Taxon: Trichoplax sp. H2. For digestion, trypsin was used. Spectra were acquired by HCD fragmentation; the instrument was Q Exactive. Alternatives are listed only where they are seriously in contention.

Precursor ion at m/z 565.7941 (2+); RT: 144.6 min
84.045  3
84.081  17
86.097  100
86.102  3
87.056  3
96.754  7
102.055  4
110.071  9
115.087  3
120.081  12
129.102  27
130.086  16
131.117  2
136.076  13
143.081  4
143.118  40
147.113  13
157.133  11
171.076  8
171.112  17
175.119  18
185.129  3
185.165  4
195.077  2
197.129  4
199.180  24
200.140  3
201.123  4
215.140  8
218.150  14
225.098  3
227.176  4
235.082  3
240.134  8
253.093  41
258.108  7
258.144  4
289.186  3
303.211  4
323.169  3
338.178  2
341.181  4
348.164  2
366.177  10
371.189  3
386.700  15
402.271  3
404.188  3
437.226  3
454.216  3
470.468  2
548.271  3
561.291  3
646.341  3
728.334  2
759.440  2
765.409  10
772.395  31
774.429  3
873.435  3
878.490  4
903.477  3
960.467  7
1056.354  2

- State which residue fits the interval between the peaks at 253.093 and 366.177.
  The distance between the peaks is 113.084, which fits the residue mass of leucine or isoleucine (L/I), 113.084.

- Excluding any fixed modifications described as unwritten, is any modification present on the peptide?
  Modifications to report: none.

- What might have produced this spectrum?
  DHLFTDLAAK (firm)

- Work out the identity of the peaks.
  84.081 = imm. K-NH3 | 86.097 = imm. L/I | 110.071 = imm. H | 115.087 = AA-CO internal | 120.081 = imm. F | 129.102 = y1-H2O | 130.086 = y1-NH3 | 143.081 = AA internal | 147.113 = y1 | 157.133 = LA-CO internal | 185.129 = LA internal | 200.140 = y2-H2O | 201.123 = y2-NH3 | 218.150 = y2 | 225.098 = a2 | 235.082 = b2-H2O | 253.093 = b2 | 289.186 = y3 | 338.178 = a3 | 348.164 = b3-H2O | 366.177 = b3 | 371.189 = DLAA internal | 402.271 = y4 | 765.409 = y7 | 878.490 = y8

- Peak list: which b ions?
  b2 and b3.

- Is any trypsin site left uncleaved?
  Zero missed sites.